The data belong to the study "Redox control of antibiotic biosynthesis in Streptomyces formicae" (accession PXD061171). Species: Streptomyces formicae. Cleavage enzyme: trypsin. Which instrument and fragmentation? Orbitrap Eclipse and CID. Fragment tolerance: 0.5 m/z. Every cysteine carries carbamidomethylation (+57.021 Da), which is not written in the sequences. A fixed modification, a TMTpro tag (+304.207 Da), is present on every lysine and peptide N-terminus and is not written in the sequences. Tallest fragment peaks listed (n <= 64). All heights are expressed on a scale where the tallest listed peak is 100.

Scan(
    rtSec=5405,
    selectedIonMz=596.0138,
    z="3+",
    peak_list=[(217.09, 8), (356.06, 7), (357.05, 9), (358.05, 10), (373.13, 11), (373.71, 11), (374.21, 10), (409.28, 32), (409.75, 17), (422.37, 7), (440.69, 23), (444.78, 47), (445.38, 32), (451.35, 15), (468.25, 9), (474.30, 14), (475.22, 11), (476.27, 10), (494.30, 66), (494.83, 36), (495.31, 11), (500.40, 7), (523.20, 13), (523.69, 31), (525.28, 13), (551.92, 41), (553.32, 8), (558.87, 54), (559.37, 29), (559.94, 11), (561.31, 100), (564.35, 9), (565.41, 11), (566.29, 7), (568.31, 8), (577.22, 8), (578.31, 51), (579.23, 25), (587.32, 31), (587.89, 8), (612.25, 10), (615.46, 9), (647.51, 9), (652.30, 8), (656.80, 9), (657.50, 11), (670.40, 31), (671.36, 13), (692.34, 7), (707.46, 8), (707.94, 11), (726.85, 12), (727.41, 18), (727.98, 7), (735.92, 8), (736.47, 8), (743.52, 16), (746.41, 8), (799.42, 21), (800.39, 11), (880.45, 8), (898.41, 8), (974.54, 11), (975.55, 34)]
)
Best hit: TGALVAAVEPVTGPLS (0.90)
Modified residues: only the fixed ones
Precursor mass error: -0.7 ppm
Intensity explained: 24%
Backbone bonds with an ion: 8 of 15
Taxon: Streptomyces formicae
Precursor neutral mass: 1785.020 Da
Residues whose order the peaks leave open: T1-L4, P10-V11, P14-S16
Fragment annotation:
373.13,y4
474.30,y5
494.30,b8++
558.87,b9++
647.51,b4
652.30,y7-H2O
656.80,b11++
670.40,y7
671.36,y7 13C
707.46,b12++
735.92,b13++
746.41,b5
799.42,y8
800.39,y8 13C
898.41,y9